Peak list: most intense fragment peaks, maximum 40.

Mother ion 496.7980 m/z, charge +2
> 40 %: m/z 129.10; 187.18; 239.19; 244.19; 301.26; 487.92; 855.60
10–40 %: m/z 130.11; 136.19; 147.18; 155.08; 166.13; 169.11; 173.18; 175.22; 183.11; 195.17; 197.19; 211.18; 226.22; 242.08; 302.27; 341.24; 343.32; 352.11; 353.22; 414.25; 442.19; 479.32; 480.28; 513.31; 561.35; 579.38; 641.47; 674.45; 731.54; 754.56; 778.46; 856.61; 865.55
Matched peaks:
147.18  y1 +K
244.19  y2 +P
301.26  y3 +G
414.25  y4 +L
513.31  y5 +V
641.47  y6 +Q
754.56  y7 +L
855.60  y8 +T
239.19  b2 +HT
352.11  b3 +L
480.28  b4 +Q
579.38  b5 +V
129.10  y1-H2O
226.22  y2-H2O
561.35  b5-H2O
674.45  b6-H2O
731.54  b7-H2O
211.18  a2
487.92  prec-H2O^2+
856.61  y8 13C
ID: HTLQVLGPK
Probability correct: 99%
Modifications: none | Calculated monoisotopic mass: 991.5815 Da | Error: -0.0 ppm | Backbone bonds with an ion: 8 of 8 | Precursor neutral mass: 991.581 Da

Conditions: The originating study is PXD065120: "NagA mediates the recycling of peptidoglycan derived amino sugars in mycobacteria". The biological material was derived from Mycolicibacterium smegmatis. Recorded for this sample: material: whole cells; medium: Middlebrook 7H9; time: mid-exponential phase (OD600 0.8); genotype: wild type. The peptides come from proteins digested with trypsin. Note that the instrument was Orbitrap Fusion. Low-resolution MS/MS; allow 0.5 m/z on fragment masses.